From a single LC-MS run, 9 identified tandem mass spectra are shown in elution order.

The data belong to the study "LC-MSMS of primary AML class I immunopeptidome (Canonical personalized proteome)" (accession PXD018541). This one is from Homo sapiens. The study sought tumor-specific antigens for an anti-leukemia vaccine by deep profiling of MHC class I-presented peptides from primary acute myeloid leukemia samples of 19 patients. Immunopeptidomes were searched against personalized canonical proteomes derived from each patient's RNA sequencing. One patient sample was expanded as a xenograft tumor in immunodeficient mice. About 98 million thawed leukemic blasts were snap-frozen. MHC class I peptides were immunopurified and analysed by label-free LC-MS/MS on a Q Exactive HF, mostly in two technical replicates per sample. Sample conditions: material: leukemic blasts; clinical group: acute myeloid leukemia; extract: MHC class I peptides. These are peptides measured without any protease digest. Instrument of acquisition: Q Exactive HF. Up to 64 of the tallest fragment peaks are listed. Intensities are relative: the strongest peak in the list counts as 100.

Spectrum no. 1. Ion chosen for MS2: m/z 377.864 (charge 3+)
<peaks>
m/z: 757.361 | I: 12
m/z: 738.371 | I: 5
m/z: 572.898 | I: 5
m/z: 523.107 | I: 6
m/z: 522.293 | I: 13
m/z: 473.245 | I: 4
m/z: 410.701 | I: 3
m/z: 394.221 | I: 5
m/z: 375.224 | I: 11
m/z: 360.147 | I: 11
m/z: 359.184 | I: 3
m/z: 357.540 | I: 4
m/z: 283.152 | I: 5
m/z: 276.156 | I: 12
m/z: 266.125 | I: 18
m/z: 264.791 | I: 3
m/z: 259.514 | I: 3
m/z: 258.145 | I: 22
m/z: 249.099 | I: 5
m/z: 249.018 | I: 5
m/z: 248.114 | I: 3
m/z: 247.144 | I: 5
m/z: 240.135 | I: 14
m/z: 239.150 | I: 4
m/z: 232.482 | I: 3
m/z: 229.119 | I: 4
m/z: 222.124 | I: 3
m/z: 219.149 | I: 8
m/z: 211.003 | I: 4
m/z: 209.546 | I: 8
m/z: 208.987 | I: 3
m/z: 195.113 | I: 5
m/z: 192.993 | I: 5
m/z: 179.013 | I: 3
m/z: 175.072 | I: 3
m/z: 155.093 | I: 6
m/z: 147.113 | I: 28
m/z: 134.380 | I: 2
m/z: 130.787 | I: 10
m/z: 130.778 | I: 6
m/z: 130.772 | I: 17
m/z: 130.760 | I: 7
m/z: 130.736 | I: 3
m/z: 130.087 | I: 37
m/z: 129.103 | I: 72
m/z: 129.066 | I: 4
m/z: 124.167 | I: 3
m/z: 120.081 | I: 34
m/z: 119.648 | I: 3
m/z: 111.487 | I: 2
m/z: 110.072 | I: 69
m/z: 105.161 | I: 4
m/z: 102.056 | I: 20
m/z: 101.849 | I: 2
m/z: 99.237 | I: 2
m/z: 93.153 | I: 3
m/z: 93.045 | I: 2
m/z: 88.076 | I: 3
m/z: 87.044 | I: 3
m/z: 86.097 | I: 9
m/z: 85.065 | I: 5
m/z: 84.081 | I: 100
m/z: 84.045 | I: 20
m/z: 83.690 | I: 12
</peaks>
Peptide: HQKSEFVEK
Chance of being right: 0.99
Organism: Homo sapiens; Stretches of unproven order: H1-Q2, S4-E5
Fragment ions: 84.045 [imm E-H2O], 84.081 [imm K-NH3], 102.056 [imm E], 110.072 [imm H], 120.081 [imm F], 129.103 [y(1)-H2O], 130.087 [y(1)-NH3], 147.113 [y(1)], 248.114 [b(2)-H2O], 249.099 [b(2)-NH3], 258.145 [y(2)-H2O], 266.125 [b(2)], 276.156 [y(2)], 375.224 [y(3)], 394.221 [b(3)], 522.293 [y(4)], 738.371 [y(6)], 757.361 [b(6)]

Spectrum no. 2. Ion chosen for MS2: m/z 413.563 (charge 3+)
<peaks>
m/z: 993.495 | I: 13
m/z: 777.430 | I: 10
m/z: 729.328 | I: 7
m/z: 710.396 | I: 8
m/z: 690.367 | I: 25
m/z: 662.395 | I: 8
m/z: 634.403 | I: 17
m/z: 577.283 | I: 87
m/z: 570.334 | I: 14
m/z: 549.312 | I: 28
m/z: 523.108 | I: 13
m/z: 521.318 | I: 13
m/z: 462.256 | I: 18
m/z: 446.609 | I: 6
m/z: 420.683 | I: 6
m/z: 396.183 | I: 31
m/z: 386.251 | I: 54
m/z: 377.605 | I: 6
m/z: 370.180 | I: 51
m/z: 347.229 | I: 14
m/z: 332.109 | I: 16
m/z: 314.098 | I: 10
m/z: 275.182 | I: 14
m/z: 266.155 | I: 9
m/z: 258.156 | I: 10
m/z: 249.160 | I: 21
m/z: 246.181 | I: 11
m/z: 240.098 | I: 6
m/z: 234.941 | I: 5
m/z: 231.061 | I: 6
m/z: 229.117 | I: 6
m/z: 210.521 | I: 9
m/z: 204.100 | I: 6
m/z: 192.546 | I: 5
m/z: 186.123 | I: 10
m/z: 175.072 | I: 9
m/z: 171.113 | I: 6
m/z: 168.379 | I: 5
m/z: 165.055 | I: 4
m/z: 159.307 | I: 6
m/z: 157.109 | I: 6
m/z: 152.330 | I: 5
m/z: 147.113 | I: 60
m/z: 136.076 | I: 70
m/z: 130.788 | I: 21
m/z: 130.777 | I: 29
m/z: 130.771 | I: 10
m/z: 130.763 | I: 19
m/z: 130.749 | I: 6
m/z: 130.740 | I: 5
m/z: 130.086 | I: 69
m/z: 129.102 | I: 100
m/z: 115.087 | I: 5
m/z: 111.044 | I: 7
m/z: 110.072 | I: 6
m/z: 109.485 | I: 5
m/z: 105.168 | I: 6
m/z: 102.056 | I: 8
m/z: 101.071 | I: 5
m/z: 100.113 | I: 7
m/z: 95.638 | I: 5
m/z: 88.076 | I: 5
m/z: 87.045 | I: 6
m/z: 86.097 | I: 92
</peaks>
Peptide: RTKYIDDTVK
Chance of being right: 0.99
Organism: Homo sapiens; Stretches of unproven order: R1-T2
Fragment ions: 86.097 [imm L/I], 129.102 [y(1)-H2O], 130.086 [y(1)-NH3], 136.076 [imm Y], 147.113 [y(1)], 229.117 [int. ID], 231.061 [int. DD], 246.181 [y(2)], 258.156 [b(2)], 266.155 [b(4)-H2O 2+], 314.098 [int. DDT-H2O], 332.109 [int. DDT], 347.229 [y(3)], 386.251 [b(3)], 462.256 [y(4)], 521.318 [a(4)], 549.312 [b(4)], 577.283 [y(5)], 634.403 [a(5)], 662.395 [b(5)], 690.367 [y(6)], 777.430 [b(6)], 993.495 [b(8)]

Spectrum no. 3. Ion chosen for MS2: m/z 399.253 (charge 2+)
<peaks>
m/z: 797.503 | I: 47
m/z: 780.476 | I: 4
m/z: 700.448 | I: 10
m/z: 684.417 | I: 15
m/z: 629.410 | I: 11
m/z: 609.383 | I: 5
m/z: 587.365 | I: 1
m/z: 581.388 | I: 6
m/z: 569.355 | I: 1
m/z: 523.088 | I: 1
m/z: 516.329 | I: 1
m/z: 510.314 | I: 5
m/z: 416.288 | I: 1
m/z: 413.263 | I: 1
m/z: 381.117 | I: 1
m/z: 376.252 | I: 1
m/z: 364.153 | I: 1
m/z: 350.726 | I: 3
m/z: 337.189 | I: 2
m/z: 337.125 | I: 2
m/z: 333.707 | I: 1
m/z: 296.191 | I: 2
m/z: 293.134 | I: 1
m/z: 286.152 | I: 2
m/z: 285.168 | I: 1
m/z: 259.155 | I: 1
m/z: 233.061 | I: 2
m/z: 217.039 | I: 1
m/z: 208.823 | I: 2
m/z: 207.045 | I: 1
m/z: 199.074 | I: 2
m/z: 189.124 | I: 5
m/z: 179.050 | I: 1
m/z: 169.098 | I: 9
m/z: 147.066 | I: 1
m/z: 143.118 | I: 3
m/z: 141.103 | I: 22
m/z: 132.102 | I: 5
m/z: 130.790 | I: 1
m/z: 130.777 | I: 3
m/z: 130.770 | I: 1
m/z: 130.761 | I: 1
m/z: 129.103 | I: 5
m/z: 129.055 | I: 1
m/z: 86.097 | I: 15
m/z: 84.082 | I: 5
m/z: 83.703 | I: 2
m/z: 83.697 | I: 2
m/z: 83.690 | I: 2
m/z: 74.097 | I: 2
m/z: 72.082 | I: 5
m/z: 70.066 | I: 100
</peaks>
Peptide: PAGRKVGL
Chance of being right: 0.99
Organism: Homo sapiens; Stretches of unproven order: G3-R4
Fragment ions: 70.066 [imm P], 72.082 [imm V], 84.082 [imm K-NH3], 86.097 [imm L/I], 132.102 [y(1)], 141.103 [a(2)], 169.098 [b(2)], 189.124 [y(2)], 285.168 [int. AGR], 296.191 [b(6)-H2O 2+], 333.707 [b(7) 2+], 350.726 [y(7) 2+], 413.263 [int. AGRK], 416.288 [y(4)], 510.314 [b(5)], 581.388 [a(6)], 609.383 [b(6)], 629.410 [y(6)], 700.448 [y(7)], 797.503 [precursor]

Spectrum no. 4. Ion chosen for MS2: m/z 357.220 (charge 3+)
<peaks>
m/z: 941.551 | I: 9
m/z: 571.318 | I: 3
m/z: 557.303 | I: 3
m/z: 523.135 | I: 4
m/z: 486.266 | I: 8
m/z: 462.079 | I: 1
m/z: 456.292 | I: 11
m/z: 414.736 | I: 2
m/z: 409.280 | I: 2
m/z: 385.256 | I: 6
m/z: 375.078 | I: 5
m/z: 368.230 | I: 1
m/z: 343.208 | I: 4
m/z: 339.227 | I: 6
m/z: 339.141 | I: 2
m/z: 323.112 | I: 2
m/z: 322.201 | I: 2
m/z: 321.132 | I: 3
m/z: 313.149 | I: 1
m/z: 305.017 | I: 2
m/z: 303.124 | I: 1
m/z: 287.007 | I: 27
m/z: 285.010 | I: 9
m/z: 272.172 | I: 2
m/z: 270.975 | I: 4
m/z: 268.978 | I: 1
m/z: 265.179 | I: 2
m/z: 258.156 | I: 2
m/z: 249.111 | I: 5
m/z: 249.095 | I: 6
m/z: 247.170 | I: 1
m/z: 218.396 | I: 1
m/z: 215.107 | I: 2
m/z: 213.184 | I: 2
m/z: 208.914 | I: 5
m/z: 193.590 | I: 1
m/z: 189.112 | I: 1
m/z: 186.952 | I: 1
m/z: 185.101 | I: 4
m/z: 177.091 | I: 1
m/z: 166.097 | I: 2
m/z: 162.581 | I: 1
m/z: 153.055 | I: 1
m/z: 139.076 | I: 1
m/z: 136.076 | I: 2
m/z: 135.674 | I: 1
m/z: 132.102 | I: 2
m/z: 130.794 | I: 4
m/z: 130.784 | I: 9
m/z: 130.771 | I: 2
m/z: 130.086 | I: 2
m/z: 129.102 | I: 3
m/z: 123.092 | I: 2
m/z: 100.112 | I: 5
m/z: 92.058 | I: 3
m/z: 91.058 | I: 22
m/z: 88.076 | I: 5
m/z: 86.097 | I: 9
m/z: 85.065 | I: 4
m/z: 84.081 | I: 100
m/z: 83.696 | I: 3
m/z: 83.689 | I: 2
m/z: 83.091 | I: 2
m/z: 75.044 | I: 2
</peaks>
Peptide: KTRLDAPRL
Chance of being right: 0.90
Organism: Homo sapiens; Stretches of unproven order: T2-L4, P7-R8
Fragment ions: 84.081 [imm K-NH3], 86.097 [imm L/I], 132.102 [y(1)], 368.230 [y(3)-NH3], 385.256 [y(3)], 456.292 [y(4)], 571.318 [y(5)], 941.551 [y(8)]

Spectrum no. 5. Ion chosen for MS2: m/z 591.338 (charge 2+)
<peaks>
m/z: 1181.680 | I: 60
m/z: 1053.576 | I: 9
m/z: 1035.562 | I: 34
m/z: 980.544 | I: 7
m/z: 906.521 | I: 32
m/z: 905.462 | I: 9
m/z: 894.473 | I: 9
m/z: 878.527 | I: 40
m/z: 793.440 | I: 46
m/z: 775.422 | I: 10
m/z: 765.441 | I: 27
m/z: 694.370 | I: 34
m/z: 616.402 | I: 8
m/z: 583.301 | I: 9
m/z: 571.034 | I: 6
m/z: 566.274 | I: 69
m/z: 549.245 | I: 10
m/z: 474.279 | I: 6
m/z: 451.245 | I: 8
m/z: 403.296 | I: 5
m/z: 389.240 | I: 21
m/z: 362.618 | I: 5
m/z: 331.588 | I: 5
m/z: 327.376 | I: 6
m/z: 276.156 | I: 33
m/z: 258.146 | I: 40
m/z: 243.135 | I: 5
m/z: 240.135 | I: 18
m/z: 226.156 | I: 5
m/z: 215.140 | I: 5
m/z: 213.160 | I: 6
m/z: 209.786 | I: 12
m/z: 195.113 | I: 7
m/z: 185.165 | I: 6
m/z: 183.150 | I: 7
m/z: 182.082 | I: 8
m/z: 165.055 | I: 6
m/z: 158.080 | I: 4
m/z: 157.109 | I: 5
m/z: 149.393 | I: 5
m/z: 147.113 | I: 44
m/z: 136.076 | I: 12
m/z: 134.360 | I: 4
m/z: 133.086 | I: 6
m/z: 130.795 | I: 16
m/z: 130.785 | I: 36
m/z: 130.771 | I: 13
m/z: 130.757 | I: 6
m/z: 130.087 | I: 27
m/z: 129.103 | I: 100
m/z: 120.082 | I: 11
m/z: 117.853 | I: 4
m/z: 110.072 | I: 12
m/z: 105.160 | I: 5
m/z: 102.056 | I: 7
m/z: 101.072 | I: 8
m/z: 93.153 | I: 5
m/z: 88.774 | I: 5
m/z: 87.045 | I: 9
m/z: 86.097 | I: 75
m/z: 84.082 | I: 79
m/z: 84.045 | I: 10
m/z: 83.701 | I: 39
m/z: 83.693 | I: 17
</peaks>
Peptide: RFFDKVIEK
Chance of being right: 0.99
Organism: Homo sapiens; Stretches of unproven order: R1-F3
Fragment ions: 84.045 [imm E-H2O], 84.082 [imm K-NH3], 86.097 [imm L/I], 102.056 [imm E], 120.082 [imm F], 129.103 [y(1)-H2O], 130.087 [y(1)-NH3], 147.113 [y(1)], 185.165 [int. VI-CO], 213.160 [int. VI], 215.140 [int. IE-CO], 243.135 [int. IE], 258.146 [y(2)-H2O], 276.156 [y(2)], 389.240 [y(3)], 451.245 [b(3)], 549.245 [b(4)-NH3], 566.274 [b(4)], 616.402 [y(5)], 694.370 [b(5)], 765.441 [a(6)], 775.422 [b(6)-H2O], 793.440 [b(6)], 878.527 [a(7)], 906.521 [b(7)], 1035.562 [b(8)]

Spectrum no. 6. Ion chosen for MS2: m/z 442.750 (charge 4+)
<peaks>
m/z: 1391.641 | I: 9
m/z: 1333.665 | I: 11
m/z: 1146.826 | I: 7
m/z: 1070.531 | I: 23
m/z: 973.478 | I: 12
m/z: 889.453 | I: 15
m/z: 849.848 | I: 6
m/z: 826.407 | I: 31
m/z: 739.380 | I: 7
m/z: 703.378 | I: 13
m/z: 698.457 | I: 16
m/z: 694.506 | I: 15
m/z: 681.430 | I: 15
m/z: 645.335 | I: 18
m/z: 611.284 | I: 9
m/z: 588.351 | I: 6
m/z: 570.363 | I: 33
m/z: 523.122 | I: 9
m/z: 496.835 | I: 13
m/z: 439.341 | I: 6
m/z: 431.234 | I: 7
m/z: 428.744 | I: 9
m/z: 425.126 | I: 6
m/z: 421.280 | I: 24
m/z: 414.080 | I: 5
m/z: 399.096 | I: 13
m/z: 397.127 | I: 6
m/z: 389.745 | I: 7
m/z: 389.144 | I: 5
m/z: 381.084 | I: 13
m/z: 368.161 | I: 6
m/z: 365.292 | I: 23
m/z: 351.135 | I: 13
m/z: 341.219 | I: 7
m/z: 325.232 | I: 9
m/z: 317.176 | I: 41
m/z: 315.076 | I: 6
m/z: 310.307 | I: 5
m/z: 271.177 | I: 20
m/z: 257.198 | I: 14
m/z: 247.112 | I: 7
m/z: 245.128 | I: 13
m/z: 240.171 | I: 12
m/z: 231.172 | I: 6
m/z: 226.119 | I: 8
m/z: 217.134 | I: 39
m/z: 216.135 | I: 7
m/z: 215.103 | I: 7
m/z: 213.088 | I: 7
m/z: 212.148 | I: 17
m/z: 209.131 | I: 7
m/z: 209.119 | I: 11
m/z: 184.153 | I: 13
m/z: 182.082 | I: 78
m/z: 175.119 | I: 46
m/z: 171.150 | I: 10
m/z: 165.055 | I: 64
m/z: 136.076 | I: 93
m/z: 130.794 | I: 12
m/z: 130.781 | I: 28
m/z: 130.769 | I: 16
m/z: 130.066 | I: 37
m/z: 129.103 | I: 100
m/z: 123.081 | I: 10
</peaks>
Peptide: KKKVVDPFSKKDWY
Chance of being right: 0.99
Organism: Homo sapiens; Stretches of unproven order: K3-D6, K11-D12
Fragment ions: 129.103 [b(2) 2+], 136.076 [imm Y], 182.082 [y(1)], 240.171 [b(2)-NH3], 257.198 [b(2)], 341.219 [b(6)-NH3 2+], 368.161 [y(2)], 389.745 [b(7)-NH3 2+], 588.351 [int. PFSKK], 611.284 [y(4)], 681.430 [b(6)-NH3], 698.457 [b(6)], 703.378 [int. PFSKKD], 739.380 [y(5)], 826.407 [y(6)], 973.478 [y(7)], 1070.531 [y(8)]

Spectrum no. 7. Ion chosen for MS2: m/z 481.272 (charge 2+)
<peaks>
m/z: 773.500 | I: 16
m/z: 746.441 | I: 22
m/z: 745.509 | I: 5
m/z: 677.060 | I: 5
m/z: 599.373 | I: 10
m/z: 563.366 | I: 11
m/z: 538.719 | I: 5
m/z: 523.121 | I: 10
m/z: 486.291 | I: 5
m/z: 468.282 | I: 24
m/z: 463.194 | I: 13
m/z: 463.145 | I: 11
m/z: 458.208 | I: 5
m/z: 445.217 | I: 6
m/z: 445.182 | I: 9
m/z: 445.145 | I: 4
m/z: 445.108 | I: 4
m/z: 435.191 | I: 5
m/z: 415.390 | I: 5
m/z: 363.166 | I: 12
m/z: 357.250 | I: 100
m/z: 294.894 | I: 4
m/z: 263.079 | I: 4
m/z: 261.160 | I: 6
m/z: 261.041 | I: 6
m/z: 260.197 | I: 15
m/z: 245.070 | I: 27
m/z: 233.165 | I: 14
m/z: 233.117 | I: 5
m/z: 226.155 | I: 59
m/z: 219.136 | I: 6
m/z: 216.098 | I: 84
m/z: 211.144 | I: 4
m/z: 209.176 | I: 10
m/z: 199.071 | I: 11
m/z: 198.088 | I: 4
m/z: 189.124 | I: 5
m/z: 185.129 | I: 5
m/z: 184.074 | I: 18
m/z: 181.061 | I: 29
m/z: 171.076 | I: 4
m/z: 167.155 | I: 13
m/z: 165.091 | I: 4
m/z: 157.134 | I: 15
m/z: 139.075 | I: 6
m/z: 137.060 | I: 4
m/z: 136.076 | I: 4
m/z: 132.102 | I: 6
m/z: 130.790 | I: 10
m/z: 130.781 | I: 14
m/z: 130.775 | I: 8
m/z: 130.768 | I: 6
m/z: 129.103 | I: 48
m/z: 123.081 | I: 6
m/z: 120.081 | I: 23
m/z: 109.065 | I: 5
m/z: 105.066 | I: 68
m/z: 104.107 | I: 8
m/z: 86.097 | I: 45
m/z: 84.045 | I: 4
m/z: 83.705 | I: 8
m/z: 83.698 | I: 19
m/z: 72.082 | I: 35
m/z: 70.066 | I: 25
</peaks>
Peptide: SQFIEPKI
Chance of being right: 0.99
Organism: Homo sapiens; Stretches of unproven order: S1-Q2
Fragment ions: 70.066 [imm P], 84.045 [imm E-H2O], 86.097 [imm L/I], 120.081 [imm F], 132.102 [y(1)], 198.088 [b(2)-H2O], 199.071 [b(2)-NH3], 216.098 [b(2)], 260.197 [y(2)], 357.250 [y(3)], 363.166 [b(3)], 468.282 [y(4)-H2O], 486.291 [y(4)], 599.373 [y(5)], 746.441 [y(6)]

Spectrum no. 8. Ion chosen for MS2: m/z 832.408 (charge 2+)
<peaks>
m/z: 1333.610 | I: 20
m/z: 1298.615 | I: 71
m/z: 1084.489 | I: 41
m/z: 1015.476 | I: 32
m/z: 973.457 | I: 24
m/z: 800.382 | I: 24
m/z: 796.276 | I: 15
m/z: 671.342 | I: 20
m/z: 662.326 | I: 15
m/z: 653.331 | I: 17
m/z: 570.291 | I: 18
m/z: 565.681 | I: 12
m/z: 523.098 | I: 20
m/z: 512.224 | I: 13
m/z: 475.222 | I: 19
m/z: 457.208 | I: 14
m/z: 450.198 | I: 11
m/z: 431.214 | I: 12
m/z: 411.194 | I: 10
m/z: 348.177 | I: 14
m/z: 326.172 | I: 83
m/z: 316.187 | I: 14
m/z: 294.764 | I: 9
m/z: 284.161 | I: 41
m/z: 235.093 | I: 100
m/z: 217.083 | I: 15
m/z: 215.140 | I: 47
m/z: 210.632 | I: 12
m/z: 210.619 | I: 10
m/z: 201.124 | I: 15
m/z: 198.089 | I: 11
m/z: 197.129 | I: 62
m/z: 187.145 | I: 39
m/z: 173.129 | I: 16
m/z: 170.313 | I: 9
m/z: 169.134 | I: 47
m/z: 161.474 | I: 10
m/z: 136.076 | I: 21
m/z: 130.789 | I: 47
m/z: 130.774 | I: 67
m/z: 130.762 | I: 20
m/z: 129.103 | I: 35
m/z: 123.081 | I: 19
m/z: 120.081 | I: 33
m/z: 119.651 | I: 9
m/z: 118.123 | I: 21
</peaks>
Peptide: PVEPFTESQSLTLTD
Chance of being right: 0.99
Organism: Bos taurus; Stretches of unproven order: P1-V2, P4-F5, S8-Q9, S10-T12, T14-D15
Fragment ions: 120.081 [imm F], 169.134 [a(2)], 173.129 [int. SL-CO], 187.145 [int. LT-CO], 197.129 [b(2)], 201.124 [int. SL], 215.140 [int. LT], 217.083 [y(2)-H2O], 235.093 [y(2)], 316.187 [int. TLT], 326.172 [b(3)], 348.177 [y(3)], 431.214 [y(4)-H2O], 475.222 [int. EPFT], 570.291 [b(5)], 653.331 [b(6)-H2O], 671.342 [b(6)], 800.382 [b(7)], 1015.476 [b(9)], 1084.489 [b(10)-H2O]

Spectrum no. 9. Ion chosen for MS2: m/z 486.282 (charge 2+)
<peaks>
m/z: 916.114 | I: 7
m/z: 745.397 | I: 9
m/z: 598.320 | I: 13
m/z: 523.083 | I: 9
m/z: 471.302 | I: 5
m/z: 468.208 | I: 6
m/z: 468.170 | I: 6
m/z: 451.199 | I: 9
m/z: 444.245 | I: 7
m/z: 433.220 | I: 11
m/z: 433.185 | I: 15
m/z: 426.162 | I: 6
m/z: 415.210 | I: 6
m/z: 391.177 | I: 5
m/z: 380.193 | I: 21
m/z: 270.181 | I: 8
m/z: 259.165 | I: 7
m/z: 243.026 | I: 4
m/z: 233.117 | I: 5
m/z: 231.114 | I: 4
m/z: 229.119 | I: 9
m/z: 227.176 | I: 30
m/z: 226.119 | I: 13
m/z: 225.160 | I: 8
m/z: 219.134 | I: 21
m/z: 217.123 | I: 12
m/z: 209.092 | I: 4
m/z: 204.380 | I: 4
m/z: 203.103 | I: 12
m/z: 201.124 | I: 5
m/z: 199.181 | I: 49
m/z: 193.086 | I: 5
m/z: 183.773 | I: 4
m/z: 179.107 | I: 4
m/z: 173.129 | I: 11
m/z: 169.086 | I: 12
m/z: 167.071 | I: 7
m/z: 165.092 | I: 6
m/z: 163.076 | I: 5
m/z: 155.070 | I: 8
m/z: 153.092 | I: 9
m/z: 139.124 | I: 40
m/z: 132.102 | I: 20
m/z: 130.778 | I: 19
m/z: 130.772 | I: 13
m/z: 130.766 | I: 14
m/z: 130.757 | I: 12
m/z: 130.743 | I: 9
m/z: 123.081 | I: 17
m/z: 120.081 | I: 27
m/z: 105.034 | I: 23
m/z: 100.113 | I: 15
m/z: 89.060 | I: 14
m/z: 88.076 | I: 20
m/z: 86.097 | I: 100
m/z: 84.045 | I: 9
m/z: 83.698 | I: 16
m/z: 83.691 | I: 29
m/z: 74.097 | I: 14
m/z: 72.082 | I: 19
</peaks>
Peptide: LIFPGPQSI
Chance of being right: 0.98
Organism: Homo sapiens; Stretches of unproven order: P6-Q7
Fragment ions: 84.045 [imm Q-NH3], 86.097 [imm L/I], 120.081 [imm F], 132.102 [y(1)], 199.181 [a(2)], 201.124 [y(2)-H2O], 219.134 [y(2)], 227.176 [b(2)], 380.193 [int. PGPQ], 444.245 [y(4)], 471.302 [b(4)], 598.320 [y(6)]